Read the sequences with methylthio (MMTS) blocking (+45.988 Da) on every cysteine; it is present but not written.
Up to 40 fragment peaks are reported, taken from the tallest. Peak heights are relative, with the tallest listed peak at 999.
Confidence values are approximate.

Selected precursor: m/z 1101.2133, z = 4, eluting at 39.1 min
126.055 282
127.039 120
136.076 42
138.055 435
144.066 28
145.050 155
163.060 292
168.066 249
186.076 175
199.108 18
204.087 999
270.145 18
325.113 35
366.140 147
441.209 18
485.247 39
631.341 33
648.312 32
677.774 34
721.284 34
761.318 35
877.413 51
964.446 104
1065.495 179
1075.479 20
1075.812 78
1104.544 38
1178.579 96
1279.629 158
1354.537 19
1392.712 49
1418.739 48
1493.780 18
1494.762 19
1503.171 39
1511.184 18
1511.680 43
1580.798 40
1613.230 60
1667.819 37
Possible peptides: {"TPQNSADCTYN[Glycan:HexNAc2Hex6]LSSTLTLTSTQYNSHK with an M+2 precursor": "90%"}
Modifications: an N-glycan of composition HexNAc2Hex6 on N11 | Chemical formula: C177H283N37O88S2 | Intensity explained: 71% | Bond coverage: 12 of 26 | Observed mass: 4400.824 Da (M+2 peak) | Order not fixed by the main ion series: T1-P2, Q3-N4, S5-L12, S14-T15, T21-Q22, N24-K27
Ions assigned: 136.076 (imm(Y)), 138.055 (oxonium HexNAc fragment), 144.066 (oxonium HexNAc fragment), 168.066 (oxonium HexNAc-2H2O), 186.076 (oxonium HexNAc-H2O), 199.108 (b2), 204.087 (oxonium HexNAc), 366.140 (oxonium HexHexNAc), 441.209 (b4), 485.247 (y4), 648.312 (y5), 877.413 (y7), 964.446 (y8), 1065.495 (y9), 1075.479 (Y1+++), 1075.812 (Y1+++ isotope), 1178.579 (y10), 1279.629 (y11), 1354.537 (b12), 1392.712 (y12), 1511.184 (Y0++), 1511.680 (Y0++ isotope), 1580.798 (y14), 1667.819 (y15)

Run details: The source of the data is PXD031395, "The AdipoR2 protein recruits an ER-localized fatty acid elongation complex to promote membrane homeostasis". Organisms in this study: Caenorhabditis elegans and Homo sapiens. Enzymatic digestion was performed using trypsin. Which fragmentation method? HCD.